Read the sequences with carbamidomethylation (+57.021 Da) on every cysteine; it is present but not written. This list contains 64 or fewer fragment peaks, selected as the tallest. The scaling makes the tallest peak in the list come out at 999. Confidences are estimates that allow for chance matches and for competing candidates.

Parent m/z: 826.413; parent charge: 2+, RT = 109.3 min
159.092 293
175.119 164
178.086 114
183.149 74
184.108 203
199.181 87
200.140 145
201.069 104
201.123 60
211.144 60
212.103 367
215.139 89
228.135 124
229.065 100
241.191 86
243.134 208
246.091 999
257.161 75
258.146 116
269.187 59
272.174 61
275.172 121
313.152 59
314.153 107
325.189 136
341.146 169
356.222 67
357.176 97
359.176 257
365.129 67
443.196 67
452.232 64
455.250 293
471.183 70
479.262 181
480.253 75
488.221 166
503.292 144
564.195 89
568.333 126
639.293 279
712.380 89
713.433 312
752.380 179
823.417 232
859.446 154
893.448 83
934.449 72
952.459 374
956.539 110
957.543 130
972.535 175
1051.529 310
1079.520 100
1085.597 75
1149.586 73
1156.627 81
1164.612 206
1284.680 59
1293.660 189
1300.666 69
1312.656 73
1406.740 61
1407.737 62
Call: MNIELVEALCGFQK 99%
Share of listed intensity explained: 50% | Protein: DnaJ homolog subfamily A member 1 (692990, Q2F5I7) | Residues: 266-279
Interpreted peaks: int. NI-28 at 200.14, int. IE-28 at 215.14, int. NI at 228.14, b2-17 at 229.07, int. IE at 243.13, b2 at 246.09, y2-18 at 257.16, y2-17 at 258.15, y2 at 275.17, int. IEL at 356.22, int. NIE at 357.18, b3 at 359.18, int. CGF at 365.13, y4 at 479.26, b4 at 488.22, y5 at 639.29, y6 at 752.38, y7 at 823.42, y8-18 at 934.45, y8 at 952.46, y9 at 1051.53, y10 at 1164.61, y11 at 1293.66, y12 at 1406.74, y12 M+1 at 1407.74

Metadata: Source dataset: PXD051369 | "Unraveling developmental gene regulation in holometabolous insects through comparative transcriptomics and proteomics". The origin of the sample is Bombyx mori. Experimental condition: material: whole animal; time: egg, freshly laid (white); stage: egg. The peptides result from digestion with trypsin. Acquisition details: instrument Orbitrap Exploris 480, fragmentation HCD.